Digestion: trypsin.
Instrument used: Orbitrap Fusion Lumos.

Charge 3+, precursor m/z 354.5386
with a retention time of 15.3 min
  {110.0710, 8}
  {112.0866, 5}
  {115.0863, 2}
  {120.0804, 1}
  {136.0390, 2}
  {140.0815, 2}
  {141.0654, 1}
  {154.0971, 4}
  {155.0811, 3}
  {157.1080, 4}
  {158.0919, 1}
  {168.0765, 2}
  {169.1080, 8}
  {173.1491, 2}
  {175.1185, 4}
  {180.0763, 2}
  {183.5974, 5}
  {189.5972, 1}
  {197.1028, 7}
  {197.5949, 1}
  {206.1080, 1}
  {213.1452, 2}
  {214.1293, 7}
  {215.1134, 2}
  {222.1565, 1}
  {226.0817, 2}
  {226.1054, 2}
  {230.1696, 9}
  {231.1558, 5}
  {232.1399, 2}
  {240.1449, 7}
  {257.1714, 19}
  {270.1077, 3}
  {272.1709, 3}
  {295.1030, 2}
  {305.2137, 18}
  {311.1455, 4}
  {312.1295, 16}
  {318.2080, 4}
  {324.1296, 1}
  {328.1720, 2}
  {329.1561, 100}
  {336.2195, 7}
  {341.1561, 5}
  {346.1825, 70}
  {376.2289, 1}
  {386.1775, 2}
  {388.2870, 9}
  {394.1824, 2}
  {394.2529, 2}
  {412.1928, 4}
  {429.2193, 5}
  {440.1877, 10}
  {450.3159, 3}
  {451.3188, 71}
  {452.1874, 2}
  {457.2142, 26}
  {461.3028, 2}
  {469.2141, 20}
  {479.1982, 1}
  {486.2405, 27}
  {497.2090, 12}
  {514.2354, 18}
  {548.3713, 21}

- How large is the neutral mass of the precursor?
  The m/z less the proton mass (1.00728), all multiplied by 3, is 1060.594 Da.

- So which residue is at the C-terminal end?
  Lysine, written K.

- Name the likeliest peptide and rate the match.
  RGDQGPK[+304.2071], probability 98%

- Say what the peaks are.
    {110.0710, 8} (?)
  {112.0866, 5} (R-NH3 immonium)
  {115.0863, 2} (?)
  {120.0804, 1} (?)
  {136.0390, 2} (?)
  {140.0815, 2} (?)
  {141.0654, 1} (?)
  {154.0971, 4} (?)
  {155.0811, 3} (internal GP)
  {157.1080, 4} (?)
  {158.0919, 1} (?)
  {168.0765, 2} (?)
  {169.1080, 8} (?)
  {173.1491, 2} (?)
  {175.1185, 4} (?)
  {180.0763, 2} (?)
  {183.5974, 5} (?)
  {189.5972, 1} (?)
  {197.1028, 7} (b2-NH3)
  {197.5949, 1} (?)
  {206.1080, 1} (?)
  {213.1452, 2} (?)
  {214.1293, 7} (b2)
  {215.1134, 2} (?)
  {222.1565, 1} (?)
  {226.0817, 2} (?)
  {226.1054, 2} (?)
  {230.1696, 9} (?)
  {231.1558, 5} (?)
  {232.1399, 2} (?)
  {240.1449, 7} (?)
  {257.1714, 19} (?)
  {270.1077, 3} (?)
  {272.1709, 3} (?)
  {295.1030, 2} (?)
  {305.2137, 18} (cleaved tag)
  {311.1455, 4} (b3-H2O)
  {312.1295, 16} (b3-NH3)
  {318.2080, 4} (?)
  {324.1296, 1} (?)
  {328.1720, 2} (?)
  {329.1561, 100} (b3)
  {336.2195, 7} (?)
  {341.1561, 5} (?)
  {346.1825, 70} (?)
  {376.2289, 1} (?)
  {386.1775, 2} (?)
  {388.2870, 9} (?)
  {394.1824, 2} (?)
  {394.2529, 2} (?)
  {412.1928, 4} (?)
  {429.2193, 5} (a4)
  {440.1877, 10} (b4-NH3)
  {450.3159, 3} (?)
  {451.3188, 71} (y1)
  {452.1874, 2} (?)
  {457.2142, 26} (b4)
  {461.3028, 2} (?)
  {469.2141, 20} (?)
  {479.1982, 1} (?)
  {486.2405, 27} (a5)
  {497.2090, 12} (b5-NH3)
  {514.2354, 18} (b5)
  {548.3713, 21} (y2)

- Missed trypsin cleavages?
  The enzyme failed to cut after R1, giving a count of 1.

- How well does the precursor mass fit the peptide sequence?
  The theoretical m/z is 354.5389, which gives an error of -1.0 ppm.